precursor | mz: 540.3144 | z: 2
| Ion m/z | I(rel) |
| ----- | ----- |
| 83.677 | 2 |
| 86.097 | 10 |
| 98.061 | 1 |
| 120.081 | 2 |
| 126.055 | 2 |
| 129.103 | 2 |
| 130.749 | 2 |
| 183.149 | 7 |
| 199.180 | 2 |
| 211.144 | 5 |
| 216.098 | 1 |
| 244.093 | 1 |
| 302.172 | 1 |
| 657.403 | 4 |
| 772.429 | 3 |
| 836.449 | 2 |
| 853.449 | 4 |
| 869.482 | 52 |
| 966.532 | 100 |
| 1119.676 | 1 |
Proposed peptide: IPPDQQRLI
How sure: secure
Modifications: none
Chemical formula: C48H82N14O14
Calculated monoisotopic mass: 1078.6135 Da
Error: +0.7 ppm
Bonds covered: 4 of 8
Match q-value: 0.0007
Ions assigned: y8 at 966.532; y7 at 869.482; imm(L/I) at 86.097; a2 at 183.149; b2 at 211.144; y5 at 657.403; y6 at 772.429; int(DQ-CO) at 216.098; int(DQ) at 244.093

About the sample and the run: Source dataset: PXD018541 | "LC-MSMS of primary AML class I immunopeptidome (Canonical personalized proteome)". The sample originates from Homo sapiens. Conditions of this sample: material: leukemic blasts; clinical group: acute myeloid leukemia; extract: MHC class I peptides. Protease: none. Source instrument: Q Exactive HF.